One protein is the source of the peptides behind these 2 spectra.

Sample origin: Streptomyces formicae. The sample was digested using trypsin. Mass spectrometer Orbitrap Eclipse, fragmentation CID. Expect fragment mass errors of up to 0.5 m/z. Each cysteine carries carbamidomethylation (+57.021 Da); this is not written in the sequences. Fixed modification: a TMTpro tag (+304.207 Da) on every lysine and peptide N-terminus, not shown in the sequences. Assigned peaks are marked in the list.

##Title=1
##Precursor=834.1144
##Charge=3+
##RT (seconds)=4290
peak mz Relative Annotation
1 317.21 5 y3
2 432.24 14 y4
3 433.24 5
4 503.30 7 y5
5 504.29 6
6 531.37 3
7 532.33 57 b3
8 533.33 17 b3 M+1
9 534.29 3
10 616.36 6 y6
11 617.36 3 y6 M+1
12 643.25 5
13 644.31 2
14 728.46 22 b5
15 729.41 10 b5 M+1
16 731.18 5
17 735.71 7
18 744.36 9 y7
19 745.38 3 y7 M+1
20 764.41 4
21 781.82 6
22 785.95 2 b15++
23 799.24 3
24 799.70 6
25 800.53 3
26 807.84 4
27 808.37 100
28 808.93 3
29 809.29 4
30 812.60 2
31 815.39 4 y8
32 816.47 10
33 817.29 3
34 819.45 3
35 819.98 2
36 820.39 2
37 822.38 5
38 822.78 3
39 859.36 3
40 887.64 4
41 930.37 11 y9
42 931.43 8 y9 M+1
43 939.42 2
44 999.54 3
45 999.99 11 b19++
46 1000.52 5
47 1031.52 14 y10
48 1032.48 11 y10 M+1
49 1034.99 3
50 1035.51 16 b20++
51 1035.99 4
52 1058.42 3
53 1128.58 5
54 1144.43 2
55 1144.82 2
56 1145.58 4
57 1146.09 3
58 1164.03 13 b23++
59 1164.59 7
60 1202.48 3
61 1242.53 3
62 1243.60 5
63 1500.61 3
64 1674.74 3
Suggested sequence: AGVPVVPGSSGSGLTDAQLADAAR
Match confidence: 99%

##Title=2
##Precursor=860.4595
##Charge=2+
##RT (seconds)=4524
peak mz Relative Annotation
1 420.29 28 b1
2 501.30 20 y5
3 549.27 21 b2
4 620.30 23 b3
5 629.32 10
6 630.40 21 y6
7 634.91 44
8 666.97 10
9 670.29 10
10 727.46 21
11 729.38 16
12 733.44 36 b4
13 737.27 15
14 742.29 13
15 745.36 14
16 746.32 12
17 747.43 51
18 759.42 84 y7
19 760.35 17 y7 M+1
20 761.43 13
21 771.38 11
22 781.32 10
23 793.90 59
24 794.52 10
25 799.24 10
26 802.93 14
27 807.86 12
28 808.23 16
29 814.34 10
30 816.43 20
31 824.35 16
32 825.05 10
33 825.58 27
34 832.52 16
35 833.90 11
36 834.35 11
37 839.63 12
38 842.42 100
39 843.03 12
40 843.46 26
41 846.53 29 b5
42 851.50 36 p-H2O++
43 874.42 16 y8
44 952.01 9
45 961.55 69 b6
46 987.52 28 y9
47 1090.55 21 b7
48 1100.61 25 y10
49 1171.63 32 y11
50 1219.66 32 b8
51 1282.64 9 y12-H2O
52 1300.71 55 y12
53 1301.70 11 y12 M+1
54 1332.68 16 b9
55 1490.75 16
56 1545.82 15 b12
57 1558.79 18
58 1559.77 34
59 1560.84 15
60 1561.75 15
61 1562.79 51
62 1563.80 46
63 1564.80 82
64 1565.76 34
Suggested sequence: DEALIDEEIAAAR
Match confidence: 99%

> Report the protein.
Biotin-dependent 3-methylcrotonyl-coenzyme A carboxylase alpha1 subunit (KY5_2917, A0A291Q8X4).

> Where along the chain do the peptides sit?
AGVPVVPGSSGSGLTDAQLADAAR (126-149), DEALIDEEIAAAR (173-185).

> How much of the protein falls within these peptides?
37 of 651 residues (6%).